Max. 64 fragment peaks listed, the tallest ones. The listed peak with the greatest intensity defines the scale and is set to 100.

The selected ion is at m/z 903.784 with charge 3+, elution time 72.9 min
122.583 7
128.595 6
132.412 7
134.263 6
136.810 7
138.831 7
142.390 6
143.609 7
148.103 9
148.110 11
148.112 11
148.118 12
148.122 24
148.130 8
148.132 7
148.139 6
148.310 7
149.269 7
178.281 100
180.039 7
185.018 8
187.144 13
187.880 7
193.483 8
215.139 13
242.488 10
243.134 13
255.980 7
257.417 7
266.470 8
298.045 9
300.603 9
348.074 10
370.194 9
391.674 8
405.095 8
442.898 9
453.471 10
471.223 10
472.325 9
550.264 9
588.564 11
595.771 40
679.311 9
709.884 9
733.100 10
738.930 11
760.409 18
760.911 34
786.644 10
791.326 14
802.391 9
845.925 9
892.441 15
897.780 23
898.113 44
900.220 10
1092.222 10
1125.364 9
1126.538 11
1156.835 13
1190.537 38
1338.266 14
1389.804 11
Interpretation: ELLNTLADHLLANTPADVEEAM[+15.9949]GQK
Confidence in the match: 60%
Explained peaks:
122.583 7 unknown
128.595 6 unknown
132.412 7 unknown
134.263 6 unknown
136.810 7 unknown
138.831 7 unknown
142.390 6 unknown
143.609 7 unknown
148.103 9 unknown
148.110 11 unknown
148.112 11 unknown
148.118 12 unknown
148.122 24 unknown
148.130 8 unknown
148.132 7 unknown
148.139 6 unknown
148.310 7 unknown
149.269 7 unknown
178.281 100 unknown
180.039 7 unknown
185.018 8 unknown
187.144 13 unknown
187.880 7 unknown
193.483 8 unknown
215.139 13 a2
242.488 10 unknown
243.134 13 b2
255.980 7 unknown
257.417 7 unknown
266.470 8 unknown
298.045 9 unknown
300.603 9 unknown
348.074 10 unknown
370.194 9 unknown
391.674 8 unknown
405.095 8 unknown
442.898 9 unknown
453.471 10 unknown
471.223 10 unknown
472.325 9 unknown
550.264 9 y5
588.564 11 unknown
595.771 40 y11(2+)
679.311 9 y6
709.884 9 b13(2+)
733.100 10 unknown
738.930 11 unknown
760.409 18 b14(2+)
760.911 34 b14(2+) M+1
786.644 10 unknown
791.326 14 y7-NH3
802.391 9 unknown
845.925 9 unknown
892.441 15 unknown
897.780 23 precursor-H2O(3+)
898.113 44 precursor-NH3(3+)
900.220 10 unknown
1092.222 10 unknown
1125.364 9 unknown
1126.538 11 y11-CH4SO
1156.835 13 unknown
1190.537 38 y11
1338.266 14 unknown
1389.804 11 unknown

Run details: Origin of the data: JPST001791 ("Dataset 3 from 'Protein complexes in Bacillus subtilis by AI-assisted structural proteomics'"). The sample comes from Bacillus subtilis subsp. subtilis str. 168. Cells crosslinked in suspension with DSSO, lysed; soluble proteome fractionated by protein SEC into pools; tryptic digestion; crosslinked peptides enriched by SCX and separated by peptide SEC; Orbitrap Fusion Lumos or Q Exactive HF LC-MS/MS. Sample conditions: strain: 168; material: cells, soluble proteome; treatment: in-cell crosslinking with DSSO; extract: crosslinked peptides enriched by cation exchange and size exclusion chromatography. Protease: trypsin. Instrument = Orbitrap Fusion Lumos.